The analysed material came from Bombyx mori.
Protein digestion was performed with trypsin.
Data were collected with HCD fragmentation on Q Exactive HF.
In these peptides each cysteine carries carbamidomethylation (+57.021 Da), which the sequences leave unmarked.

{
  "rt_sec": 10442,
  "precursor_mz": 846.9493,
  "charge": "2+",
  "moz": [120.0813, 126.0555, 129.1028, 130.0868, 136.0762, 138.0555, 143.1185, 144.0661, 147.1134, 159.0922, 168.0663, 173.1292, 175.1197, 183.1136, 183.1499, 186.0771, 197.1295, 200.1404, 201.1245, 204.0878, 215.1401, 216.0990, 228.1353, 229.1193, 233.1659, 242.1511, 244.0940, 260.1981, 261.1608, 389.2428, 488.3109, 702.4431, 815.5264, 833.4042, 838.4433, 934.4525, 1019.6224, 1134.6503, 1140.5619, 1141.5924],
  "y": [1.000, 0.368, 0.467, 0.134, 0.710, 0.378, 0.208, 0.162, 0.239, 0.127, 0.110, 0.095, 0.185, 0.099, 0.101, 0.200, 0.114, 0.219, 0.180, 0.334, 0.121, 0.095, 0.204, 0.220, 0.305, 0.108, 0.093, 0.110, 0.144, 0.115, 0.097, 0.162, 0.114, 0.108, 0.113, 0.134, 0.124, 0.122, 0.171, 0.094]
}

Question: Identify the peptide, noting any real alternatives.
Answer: IDSDQDGFITLVELK
Match confidence: 99%

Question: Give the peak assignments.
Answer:
  120.0813 immonium F
  129.1028 y1-H2O+
  147.1134 y1+
  229.1193 b2+
  201.1245 a2+
  702.4431 y6+
  130.0868 y1-NH3+
  1019.6224 y9+
  1134.6503 y10+
  389.2428 y3+
  815.5264 y7+
  260.1981 y2+
  488.3109 y4+

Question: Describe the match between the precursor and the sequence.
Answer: Error in ppm: +13.1 (calculated m/z 846.9382).

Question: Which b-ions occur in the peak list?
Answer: b2.

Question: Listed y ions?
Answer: y1, y2, y3, y4, y6, y7, y9 and y10.

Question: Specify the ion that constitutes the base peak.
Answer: The ion immonium F accounts for m/z 120.0813: the immonium ion of phenylalanine.